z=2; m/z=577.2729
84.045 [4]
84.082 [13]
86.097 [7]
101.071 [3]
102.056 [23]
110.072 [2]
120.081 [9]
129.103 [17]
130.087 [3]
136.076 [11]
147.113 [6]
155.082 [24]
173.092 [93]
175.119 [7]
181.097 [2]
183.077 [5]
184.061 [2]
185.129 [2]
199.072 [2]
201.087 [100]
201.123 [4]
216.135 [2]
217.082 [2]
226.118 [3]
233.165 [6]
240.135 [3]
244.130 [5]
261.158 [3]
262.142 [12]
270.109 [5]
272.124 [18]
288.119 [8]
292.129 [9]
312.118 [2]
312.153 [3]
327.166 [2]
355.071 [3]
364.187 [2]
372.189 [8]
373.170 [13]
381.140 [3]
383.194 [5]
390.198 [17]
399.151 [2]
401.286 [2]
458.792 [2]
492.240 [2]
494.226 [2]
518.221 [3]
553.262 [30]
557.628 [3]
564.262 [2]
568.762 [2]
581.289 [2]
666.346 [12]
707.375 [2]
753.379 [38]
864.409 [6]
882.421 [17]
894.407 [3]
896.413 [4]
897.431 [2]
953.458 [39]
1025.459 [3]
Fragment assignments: 147.113 = y(1) +K; 262.142 = y(2) +S(fo); 390.198 = y(3) +Q; 553.262 = y(4) +Y; 666.346 = y(5) +L; 753.379 = y(6) +S; 882.421 = y(7) +E; 953.458 = y(8) +A; 201.087 = b(2) +AE; 272.124 = b(3) +A; 129.103 = y(1)-H2O; 130.087 = y(1)-NH3; 372.189 = y(3)-H2O; 373.170 = y(3)-NH3; 864.409 = y(7)-H2O; 183.077 = b(2)-H2O; 173.092 = a(2); 244.130 = a(3); 568.762 = p-NH3 2+; 199.072 = int(ES-H2O); 201.123 = int(SL); 217.082 = int(ES); 270.109 = int(AES-H2O); 288.119 = int(AES); 292.129 = int(YQ); 364.187 = int(SLY); 84.045 = Imm-E-H2O; 84.082 = Imm-K-NH3; 86.097 = Imm-L/I; 101.071 = Imm-Q; 102.056 = Imm-E; 136.076 = Imm-Y
Best match: AEAESLYQS(fo)K
Probability correct: 90%
Theoretical neutral mass: 1152.5299 Da
Mass error: +1.2 ppm
Matched intensity: 82%
Bonds covered: 8 of 9
Source protein: Keratin, type II cytoskeletal 1 (KRT1, P04264)
Protein positions: 367-376
Species: Homo sapiens
Residues the ladder does not order: A1-E2

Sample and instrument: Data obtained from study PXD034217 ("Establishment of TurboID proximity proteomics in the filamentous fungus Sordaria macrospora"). The biological material was derived from Sordaria macrospora. Proteins were digested with trypsin. Data were collected on Q Exactive HF. The software merged each recognised isotope cluster into one peak at charge 1.